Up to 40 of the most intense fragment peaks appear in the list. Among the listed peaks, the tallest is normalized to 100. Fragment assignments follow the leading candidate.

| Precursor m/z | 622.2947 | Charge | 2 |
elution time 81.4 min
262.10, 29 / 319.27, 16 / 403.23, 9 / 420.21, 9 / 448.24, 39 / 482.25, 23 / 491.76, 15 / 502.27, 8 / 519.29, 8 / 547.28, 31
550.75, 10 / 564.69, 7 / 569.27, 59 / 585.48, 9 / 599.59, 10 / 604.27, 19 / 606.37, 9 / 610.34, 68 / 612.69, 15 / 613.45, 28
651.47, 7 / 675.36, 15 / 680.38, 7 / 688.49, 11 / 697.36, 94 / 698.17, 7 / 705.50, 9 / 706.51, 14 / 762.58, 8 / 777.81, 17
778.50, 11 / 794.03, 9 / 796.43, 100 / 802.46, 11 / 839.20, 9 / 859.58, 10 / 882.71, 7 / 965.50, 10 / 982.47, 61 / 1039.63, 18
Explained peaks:
y3+ +GSR: 319.27
y4+ +Y: 482.25
y5+ +S: 569.27
y6+ +Q: 697.36
y7+ +V: 796.43
y8+ +W: 982.47
y8++: 491.76
y9+ +G: 1039.63
b3+ +(+57.02)-FGW: 448.24
b4+ +V: 547.28
b5+ +Q: 675.36
y6-NH3+: 680.38
a3+: 420.21
a4+: 519.29
b2+ or y2+: 262.10
y8-NH3+ or b8-NH3+: 965.50
precursor-H2O++: 613.45
y6+ isotope: 698.17
Possible peptides:
- (+57.02)-FGWVQSYGSR: 0.90
Mods: carbamidomethylation on the N-terminus
Calculated monoisotopic mass: 1242.5782 Da
Mass error: -2.7 ppm
Share of listed intensity explained: 66%
Bonds covered: 7 of 9
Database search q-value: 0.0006
Protein's organism: Staphylococcus aureus
Order not shown by the fragments: G8-R10

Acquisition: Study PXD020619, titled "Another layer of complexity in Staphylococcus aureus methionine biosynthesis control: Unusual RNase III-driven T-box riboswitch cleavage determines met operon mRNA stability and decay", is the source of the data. The sample was sourced from Staphylococcus aureus subsp. aureus str. Newman. Experimental condition: strain: Newman; material: cells; medium: chemically defined medium without methionine; treatment: methionine addition after methionine deprivation; dose: 10 mM methionine; time: 240 min after methionine addition; method: Orbitrap Elite, label-free. Digestion protease: trypsin. Dissociation method: CID. Expect fragment mass errors of up to 0.5 m/z.